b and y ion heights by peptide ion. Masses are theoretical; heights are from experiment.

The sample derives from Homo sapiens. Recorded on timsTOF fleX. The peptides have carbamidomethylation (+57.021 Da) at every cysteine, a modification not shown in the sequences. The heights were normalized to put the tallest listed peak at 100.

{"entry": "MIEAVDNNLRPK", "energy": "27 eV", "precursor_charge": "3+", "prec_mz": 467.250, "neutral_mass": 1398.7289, "peaks": [[627.319, 54, "b11(2+)"], [659.307, 51, "b6"], [741.437, 22, "y6"], [856.464, 79, "y7"], [955.532, 72, "y8"], [1026.569, 49, "y9"], [1155.612, 100, "y10"]]}

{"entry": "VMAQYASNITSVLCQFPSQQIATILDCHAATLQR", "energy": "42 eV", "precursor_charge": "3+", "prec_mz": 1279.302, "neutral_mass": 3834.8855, "peaks": [[855.951, 34, "y15(2+)"], [956.473, 42, "y8"], [978.471, 74, "b9"], [1012.023, 100, "y18(2+)"], [1079.519, 38, "b10"], [1149.587, 30, "y20(2+)"]]}

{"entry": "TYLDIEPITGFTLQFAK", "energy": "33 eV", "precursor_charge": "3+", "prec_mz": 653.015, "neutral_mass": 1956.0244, "peaks": [[606.313, 63, "b5"], [832.409, 76, "b7"], [854.477, 59, "y7"], [911.499, 33, "y8"], [945.493, 53, "b8"], [1012.546, 100, "y9"], [1103.562, 29, "b10"], [1222.683, 45, "y11"]]}

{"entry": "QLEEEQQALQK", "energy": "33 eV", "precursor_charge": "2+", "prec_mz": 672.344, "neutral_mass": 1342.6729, "peaks": [[885.395, 19, "b7"], [956.432, 100, "b8"], [973.495, 78, "y8"], [1102.537, 69, "y9"], [1215.622, 44, "y10"]]}

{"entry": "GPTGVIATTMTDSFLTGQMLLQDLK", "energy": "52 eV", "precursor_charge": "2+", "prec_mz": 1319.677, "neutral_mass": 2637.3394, "peaks": [[697.388, 27, "b8"], [798.436, 22, "b9"], [860.491, 100, "y7"], [1030.524, 31, "b11"], [1045.571, 24, "y9"]]}

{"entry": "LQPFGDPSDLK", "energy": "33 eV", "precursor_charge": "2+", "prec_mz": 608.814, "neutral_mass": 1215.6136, "peaks": [[731.357, 9, "y7"], [878.425, 26, "y8"], [957.431, 19, "b9"], [975.478, 100, "y9"], [1103.537, 14, "y10"]]}